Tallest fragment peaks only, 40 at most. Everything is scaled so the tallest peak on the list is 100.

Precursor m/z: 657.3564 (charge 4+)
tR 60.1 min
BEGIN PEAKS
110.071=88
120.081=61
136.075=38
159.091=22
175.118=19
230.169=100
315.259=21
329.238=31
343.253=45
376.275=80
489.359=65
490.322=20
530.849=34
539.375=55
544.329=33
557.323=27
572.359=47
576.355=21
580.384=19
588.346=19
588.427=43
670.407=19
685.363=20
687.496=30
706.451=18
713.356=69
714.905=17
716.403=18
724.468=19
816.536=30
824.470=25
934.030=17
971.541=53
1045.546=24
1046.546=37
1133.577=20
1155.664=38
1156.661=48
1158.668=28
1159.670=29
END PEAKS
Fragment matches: 376.275 (y1 +K[TMT6plex]), 489.359 (y2 +L), 588.427 (y3 +V), 687.496 (y4 +V), 816.536 (y5 +E), 714.905 (y10²⁺), 713.356 (b6), 685.363 (a6), 110.071 (immonium H), 120.081 (immonium F), 230.169 (tag ion)
Peptide matches:
1) QRVEAEVGESLFQEAHEVVLK[TMT6plex] [90%]
Modifications: a TMT 6/10/11-plex tag on K21
Cleavages seen: 7 of 20
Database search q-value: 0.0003
Taxon: Mus musculus
Measured neutral mass: 2625.396 Da

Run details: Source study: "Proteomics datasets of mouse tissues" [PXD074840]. The sample was prepared from Mus musculus. Sample details: strain: C57BL/6N; sex: male and female mixed in TMT set. Proteins were proteolysed with trypsin. Recorded with HCD fragmentation (instrument: Orbitrap Exploris 240).